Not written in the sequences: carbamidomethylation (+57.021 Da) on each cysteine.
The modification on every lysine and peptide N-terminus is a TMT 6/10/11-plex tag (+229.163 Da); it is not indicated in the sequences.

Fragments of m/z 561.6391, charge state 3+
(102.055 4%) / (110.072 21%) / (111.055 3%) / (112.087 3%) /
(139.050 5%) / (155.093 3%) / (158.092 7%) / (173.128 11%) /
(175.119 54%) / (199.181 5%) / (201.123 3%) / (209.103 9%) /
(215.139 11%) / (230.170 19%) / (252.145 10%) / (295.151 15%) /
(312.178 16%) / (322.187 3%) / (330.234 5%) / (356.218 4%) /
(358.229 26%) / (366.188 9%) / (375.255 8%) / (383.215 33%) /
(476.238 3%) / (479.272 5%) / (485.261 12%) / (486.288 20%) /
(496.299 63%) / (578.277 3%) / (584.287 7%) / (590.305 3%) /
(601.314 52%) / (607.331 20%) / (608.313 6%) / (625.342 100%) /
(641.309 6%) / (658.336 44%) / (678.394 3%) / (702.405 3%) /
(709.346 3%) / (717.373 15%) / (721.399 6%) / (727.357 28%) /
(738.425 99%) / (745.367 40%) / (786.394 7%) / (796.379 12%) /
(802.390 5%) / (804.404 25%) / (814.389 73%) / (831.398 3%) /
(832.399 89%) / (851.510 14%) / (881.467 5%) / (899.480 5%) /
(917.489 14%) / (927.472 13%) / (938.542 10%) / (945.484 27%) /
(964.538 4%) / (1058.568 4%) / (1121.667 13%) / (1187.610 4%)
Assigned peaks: 175.119: y1 +R | 312.178: y2 +H | 383.215: y3 +A | 496.299: y4 +L | 625.342: y5 +E | 738.425: y6 +I | 851.510: y7 +I | 938.542: y8 +S | 358.229: b1 +Q | 486.288: b2 +Q | 601.314: b3 +D | 658.336: b4 +G | 745.367: b5 +S | 832.399: b6 +S | 945.484: b7 +I | 1058.568: b8 +I | 1187.610: b9 +E | 158.092: y1-NH3 | 295.151: y2-NH3 | 366.188: y3-NH3 | 479.272: y4-NH3 | 607.331: y5-H2O | 608.313: y5-NH3 | 721.399: y6-NH3 | 590.305: y11-H2O++ | 584.287: b3-NH3 | 641.309: b4-NH3 | 727.357: b5-H2O | 814.389: b6-H2O | 927.472: b7-H2O | 330.234: a1 | 717.373: a5 | 804.404: a6 | 917.489: a7 | 173.128: internal SI-CO | 201.123: internal SI | 209.103: internal AH | 322.187: internal LAH | 356.218: internal IIE | 102.055: immonium E | 110.072: immonium H | 112.087: immonium R-NH3 | 230.170: whole tag
Top hit: QQDGSSIIELAHR
P(correct): 99%
PTMs: only the fixed ones; Error: +0.3 ppm; Intensity explained: 89%; Bond coverage: 12 of 12; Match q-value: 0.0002; Precursor neutral mass: 1681.895 Da

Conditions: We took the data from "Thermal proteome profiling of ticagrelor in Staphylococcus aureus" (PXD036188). The sample was prepared from Staphylococcus aureus. The sample: tmt mix: ticagrelor doses and temperatures (2D thermal proteome profiling). The digest was prepared with trypsin. MS used: Q Exactive.